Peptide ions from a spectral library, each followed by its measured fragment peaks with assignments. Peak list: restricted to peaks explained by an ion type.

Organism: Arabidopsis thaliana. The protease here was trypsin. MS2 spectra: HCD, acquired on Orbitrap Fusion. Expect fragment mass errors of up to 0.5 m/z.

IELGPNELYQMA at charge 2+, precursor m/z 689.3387
215.09 : 6558 a2
221.09 : 9785 y2
243.08 : 10000 b2
331.17 : 4502 y3-18
494.18 : 3025 y4-18
512.32 : 3877 y4
607.32 : 2219 y5-18 or b6-17
735.31 : 2556 b7-18
753.37 : 6787 b7
754.41 : 7983 y6
755.47 : 3069 y6 13C
848.43 : 3018 b8-18
866.39 : 2866 b8
1029.52 : 2153 b9
1139.50 : 2157 b10-18
ID confidence: very strong

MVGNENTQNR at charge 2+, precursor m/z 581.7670
203.08 : 6929 a2
231.15 : 1160 b2
289.28 : 260 y2
400.27 : 316 y3-17
417.20 : 421 y3
500.27 : 294 y4-18
513.19 : 240 b5-18
518.31 : 867 y4
632.37 : 1903 y5
743.38 : 220 y6-18
761.59 : 1770 y6
875.41 : 1294 y7
876.36 : 275 y7 13C
915.40 : 1655 y8-17
916.44 : 783 y8-17 13C
932.46 : 10000 y8
933.44 : 3865 y8 13C
1031.56 : 1500 y9
1032.58 : 234 y9 13C
ID confidence: very strong

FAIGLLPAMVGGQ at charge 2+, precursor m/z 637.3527
204.01 : 3883 y2
219.10 : 2040 b2
261.10 : 5558 y3
360.22 : 3626 y4
371.20 : 1807 b4-18
389.24 : 3925 b4
474.33 : 3240 a5
491.26 : 993 y5
502.34 : 4683 b5
503.31 : 1067 b5 13C
628.27 : 1372 precursor-18(2+)
659.35 : 10000 y7
660.34 : 3015 y7 13C
772.41 : 2025 y8
773.38 : 977 y8 13C
783.45 : 1525 b8
ID confidence: very strong

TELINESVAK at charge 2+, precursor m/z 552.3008
202.99 : 8633 a2
213.10 : 792 b2-18
218.08 : 1111 y2
231.08 : 9912 b2
326.29 : 794 b3-18
344.22 : 3350 b3
404.15 : 1528 y4
533.20 : 632 y5
629.31 : 495 y6-18
630.27 : 508 y6-17
647.38 : 7427 y6
648.43 : 1855 y6 13C
760.45 : 6206 y7
761.50 : 3984 y7 13C
873.50 : 10000 y8
874.45 : 5312 y8 13C
1002.56 : 785 y9
ID confidence: very strong